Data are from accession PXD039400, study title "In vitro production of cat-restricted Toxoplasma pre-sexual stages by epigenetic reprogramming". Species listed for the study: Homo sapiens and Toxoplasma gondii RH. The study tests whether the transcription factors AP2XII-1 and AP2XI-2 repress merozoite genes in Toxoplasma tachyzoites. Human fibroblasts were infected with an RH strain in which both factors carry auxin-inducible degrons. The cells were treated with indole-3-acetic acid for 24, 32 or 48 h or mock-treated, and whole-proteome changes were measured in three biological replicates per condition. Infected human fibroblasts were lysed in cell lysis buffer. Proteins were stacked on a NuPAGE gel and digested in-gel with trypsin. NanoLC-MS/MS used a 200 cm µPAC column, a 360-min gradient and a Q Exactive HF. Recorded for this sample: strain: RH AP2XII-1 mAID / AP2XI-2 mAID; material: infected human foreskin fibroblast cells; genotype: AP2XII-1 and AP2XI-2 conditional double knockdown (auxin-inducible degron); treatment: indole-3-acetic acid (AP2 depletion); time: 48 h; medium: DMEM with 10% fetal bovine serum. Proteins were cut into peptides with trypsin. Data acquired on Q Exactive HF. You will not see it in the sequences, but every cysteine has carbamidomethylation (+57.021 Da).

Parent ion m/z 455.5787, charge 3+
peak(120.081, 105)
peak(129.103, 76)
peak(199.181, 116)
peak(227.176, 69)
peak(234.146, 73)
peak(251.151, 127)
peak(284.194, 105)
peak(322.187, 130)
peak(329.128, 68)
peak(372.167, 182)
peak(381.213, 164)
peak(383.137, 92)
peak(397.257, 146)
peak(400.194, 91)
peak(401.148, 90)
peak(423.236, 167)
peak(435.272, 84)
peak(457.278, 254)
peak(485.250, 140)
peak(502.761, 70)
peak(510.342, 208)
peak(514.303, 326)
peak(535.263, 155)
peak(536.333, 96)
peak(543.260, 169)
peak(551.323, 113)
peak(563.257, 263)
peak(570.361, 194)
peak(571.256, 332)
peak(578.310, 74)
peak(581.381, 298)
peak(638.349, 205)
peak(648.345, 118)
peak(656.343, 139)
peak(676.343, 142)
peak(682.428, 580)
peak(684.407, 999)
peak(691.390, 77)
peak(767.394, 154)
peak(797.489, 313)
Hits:
1) FSHILESGLFSK [0.99]
Modified residues: none; Molecular formula: C64H97N15O18; Mass error: +0.5 ppm; Matched intensity: 17%; Neutral mass: 1363.714 Da; Stretches of unproven order: F1-H3, G8-L9, S11-K12
Ions assigned:
234.146,y2+
381.213,y3+
551.323,y5+
638.349,y6+
767.394,y7+
372.167,b3+
485.250,b4+
129.103,y1-H2O+
120.081,Imm-F